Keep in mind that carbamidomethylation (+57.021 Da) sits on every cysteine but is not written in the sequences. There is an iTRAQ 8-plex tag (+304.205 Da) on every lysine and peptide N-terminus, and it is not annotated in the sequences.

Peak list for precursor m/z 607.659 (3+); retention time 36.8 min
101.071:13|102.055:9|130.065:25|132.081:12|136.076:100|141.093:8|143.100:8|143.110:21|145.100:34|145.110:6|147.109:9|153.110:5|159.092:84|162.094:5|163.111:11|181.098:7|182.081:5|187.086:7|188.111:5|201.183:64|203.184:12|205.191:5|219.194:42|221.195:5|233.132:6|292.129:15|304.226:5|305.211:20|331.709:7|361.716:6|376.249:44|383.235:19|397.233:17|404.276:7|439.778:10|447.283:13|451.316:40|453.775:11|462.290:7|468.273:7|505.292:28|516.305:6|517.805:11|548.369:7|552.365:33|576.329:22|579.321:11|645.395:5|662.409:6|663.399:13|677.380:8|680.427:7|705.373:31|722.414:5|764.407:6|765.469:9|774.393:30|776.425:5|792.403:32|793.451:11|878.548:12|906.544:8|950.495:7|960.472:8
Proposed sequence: AEAESWYQTK
Assignment confidence: very strong
Modifications: only the fixed ones
Formula: C68[13C]14H125N19[15N]2O25
Share of listed intensity explained: 53%
Observed mass: 1819.955 Da
Order taken from the database: W6-Y7
Ions assigned:
451.316: y1+
552.365: y2+
680.427: y3+
376.249: b1+
505.292: b2+
576.329: b3+
705.373: b4+
792.403: b5+
662.409: y3-H2O+
663.399: y3-NH3+
331.709: y3-H2O++
774.393: b5-H2O+
960.472: b6-H2O+
677.380: a4+
764.407: a5+
292.129: int(YQ)
101.071: immonium Q
102.055: immonium E
136.076: immonium Y
159.092: immonium W
305.211: intact tag

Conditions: Derived from Homo sapiens. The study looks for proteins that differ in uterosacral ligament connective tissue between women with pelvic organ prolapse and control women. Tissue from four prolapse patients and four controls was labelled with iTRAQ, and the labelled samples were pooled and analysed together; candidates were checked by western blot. Experimental condition: material: uterosacral ligament connective tissue. Digestion enzyme: trypsin. Note that the instrument was Q Exactive.